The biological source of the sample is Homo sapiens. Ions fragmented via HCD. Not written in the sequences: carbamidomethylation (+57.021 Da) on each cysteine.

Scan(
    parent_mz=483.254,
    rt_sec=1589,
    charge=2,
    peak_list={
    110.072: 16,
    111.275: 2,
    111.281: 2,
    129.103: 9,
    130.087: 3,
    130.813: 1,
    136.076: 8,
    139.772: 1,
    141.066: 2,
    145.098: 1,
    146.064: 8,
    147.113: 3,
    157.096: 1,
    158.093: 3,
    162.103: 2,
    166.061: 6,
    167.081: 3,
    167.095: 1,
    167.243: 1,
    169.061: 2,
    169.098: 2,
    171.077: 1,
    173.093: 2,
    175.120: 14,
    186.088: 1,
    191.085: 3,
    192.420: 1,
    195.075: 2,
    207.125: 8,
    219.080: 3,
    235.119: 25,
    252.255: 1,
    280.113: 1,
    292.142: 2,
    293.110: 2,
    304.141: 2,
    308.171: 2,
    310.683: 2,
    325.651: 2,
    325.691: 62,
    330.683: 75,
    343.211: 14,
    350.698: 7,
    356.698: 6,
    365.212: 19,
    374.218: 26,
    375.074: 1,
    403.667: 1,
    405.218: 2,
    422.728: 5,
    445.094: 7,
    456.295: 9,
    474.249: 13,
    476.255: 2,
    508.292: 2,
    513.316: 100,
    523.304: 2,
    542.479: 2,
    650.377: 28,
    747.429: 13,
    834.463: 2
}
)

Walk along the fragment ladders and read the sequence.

The precursor's neutral mass is 964.493 Da, given m/z 483.254 and charge 2+.

y-ion series, C-terminus onward, starting at 19.018 (water plus a proton):
y1 175.120: +156.102 = R
y3 343.211: +168.091 = possibly A + P
y4 456.295: +113.084 = L/I
y5 513.316: +57.021 = G
y6 650.377: +137.061 = H
y7 747.429: +97.052 = P
y8 834.463: +87.034 = S
Last y -> MH+ (whole peptide): 131.04 = M

So far the sequence reads MSPHGL(168.091 Da)R, with masses in place of the unread parts. L is written for L/I.

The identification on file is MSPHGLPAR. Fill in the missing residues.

168.091: PA, 168.090 by calculation
Total: 964.491 Da calculated, 964.493 Da from the precursor.

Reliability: very strong, 99%
Assigned peaks:
- imm H, 110.072
- y1-NH3, 158.093
- PA internal, 169.098
- y1, 175.120
- a2, 191.085
- PH-CO internal, 207.125
- b2, 219.080
- PH internal, 235.119
- PHG internal, 292.142
- HGL internal, 308.171
- y6 2+, 325.691
- y3, 343.211
- y7 2+, 374.218
- y4, 456.295
- parent-H2O 2+, 474.249
- y5, 513.316
- y6, 650.377
- y7, 747.429
- y8, 834.463